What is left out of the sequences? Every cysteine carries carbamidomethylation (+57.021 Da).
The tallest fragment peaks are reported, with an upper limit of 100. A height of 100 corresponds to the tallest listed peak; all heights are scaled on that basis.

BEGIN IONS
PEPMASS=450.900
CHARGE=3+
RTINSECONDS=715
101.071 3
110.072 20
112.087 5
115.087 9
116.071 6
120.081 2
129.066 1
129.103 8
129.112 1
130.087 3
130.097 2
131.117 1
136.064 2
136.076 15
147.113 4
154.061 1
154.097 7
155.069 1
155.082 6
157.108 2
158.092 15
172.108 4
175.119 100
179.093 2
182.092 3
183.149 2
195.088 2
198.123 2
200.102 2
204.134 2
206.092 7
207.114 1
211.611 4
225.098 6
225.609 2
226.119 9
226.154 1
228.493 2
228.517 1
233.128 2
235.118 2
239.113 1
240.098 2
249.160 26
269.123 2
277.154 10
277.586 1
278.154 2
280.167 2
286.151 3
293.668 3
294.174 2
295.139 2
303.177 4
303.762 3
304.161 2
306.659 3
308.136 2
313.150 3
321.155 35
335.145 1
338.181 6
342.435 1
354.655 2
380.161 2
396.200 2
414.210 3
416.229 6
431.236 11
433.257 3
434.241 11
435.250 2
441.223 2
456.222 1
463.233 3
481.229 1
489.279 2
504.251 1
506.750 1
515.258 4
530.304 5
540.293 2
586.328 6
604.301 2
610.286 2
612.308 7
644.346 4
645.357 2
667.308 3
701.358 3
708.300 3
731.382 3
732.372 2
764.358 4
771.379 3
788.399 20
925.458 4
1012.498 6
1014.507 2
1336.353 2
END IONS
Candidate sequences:
  LPQSHGSNVQQR (confidence 0.99)
Mods: none | Calculated monoisotopic mass: 1349.6800 Da | Share of listed intensity explained: 42% | Backbone bonds with an ion: 9 of 11 | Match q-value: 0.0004 | Measured neutral mass: 1349.678 Da | Order not shown by the fragments: L1-Q3
Peak assignments:
m/z 101.071: Q immonium
m/z 110.072: H immonium
m/z 112.087: R-NH3 immonium
m/z 129.112: R immonium
m/z 157.108: y1-H2O
m/z 158.092: y1-NH3
m/z 175.119: y1
m/z 183.149: a2
m/z 286.151: y2-NH3
m/z 295.139: internal-PQS-H2O
m/z 303.177: y2
m/z 313.150: internal-PQS
m/z 414.210: y3-NH3
m/z 431.236: y3
m/z 463.233: y8 2+
m/z 506.750: y9 2+
m/z 530.304: y4
m/z 644.346: y5
m/z 731.382: y6
m/z 771.379: y7-NH3
m/z 788.399: y7
m/z 925.458: y8
m/z 1012.498: y9

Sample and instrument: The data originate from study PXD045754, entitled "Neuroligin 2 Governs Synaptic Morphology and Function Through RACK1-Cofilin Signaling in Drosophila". Biological source: Drosophila melanogaster. Experimental condition: extract: affinity pull-down. The proteins had been digested by trypsin. Spectra were acquired by HCD fragmentation; the instrument was Q Exactive.